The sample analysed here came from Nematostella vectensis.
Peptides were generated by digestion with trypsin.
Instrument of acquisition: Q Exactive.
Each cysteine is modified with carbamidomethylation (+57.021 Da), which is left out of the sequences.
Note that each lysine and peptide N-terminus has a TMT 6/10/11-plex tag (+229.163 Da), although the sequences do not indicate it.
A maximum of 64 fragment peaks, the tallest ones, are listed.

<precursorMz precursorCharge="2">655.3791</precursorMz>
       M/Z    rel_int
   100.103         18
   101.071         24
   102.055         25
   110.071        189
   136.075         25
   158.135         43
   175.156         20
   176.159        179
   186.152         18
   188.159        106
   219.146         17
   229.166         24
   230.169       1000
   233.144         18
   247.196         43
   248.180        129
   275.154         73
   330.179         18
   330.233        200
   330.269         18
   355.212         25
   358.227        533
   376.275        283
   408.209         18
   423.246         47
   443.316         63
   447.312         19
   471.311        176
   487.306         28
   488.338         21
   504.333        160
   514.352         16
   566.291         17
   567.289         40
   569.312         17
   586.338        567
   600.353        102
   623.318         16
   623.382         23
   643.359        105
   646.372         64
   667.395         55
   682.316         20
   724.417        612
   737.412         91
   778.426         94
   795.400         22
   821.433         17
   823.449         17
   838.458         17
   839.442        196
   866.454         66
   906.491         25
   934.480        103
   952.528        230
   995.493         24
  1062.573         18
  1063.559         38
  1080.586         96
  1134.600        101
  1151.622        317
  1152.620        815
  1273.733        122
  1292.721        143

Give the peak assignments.
y1 +K at 376.275; y2 +Q at 504.333; y3 +Y at 667.395; y4 +G at 724.417; y5 +D at 839.442; y6 +L at 952.528; b1 +Q at 358.227; b2 +L at 471.311; b3 +D at 586.338; b4 +G at 643.359; b6 +YQ at 934.480; y2-NH3 at 487.306; y5-H2O at 821.433; b3-NH3 at 569.312; a1 at 330.233; a2 at 443.316; a6 at 906.491; precursor-H2O++ at 646.372; immonium Q at 101.071; immonium Y at 136.075; whole tag at 230.169

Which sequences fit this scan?
QLDGYQK (confident)

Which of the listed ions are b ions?
b1, b2, b3, b4 and b6.

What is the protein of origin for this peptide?
AP-2 complex subunit alpha (NEMVEDRAFT_v1g236331, A7RH33), residues 48 to 54.

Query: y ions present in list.
y1, y2, y3, y4, y5 and y6.

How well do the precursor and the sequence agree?
By calculation the m/z is 655.3794, which means an error of -0.5 ppm.